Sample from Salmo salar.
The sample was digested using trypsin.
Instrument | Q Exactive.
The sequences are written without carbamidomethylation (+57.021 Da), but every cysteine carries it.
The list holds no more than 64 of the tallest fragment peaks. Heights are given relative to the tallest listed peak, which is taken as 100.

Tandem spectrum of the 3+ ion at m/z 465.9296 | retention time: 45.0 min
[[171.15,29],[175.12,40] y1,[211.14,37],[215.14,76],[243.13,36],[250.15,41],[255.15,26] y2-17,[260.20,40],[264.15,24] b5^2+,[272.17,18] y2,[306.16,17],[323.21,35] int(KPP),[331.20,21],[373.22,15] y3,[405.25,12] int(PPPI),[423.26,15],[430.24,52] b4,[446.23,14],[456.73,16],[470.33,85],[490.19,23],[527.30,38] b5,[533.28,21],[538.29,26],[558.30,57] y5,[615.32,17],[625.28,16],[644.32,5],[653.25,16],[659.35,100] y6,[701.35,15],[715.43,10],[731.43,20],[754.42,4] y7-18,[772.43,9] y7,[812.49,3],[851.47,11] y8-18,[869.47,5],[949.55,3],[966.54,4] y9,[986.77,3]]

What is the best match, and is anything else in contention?
GFKPPPITGQTPR
Probability correct: 99%
Runners-up: none found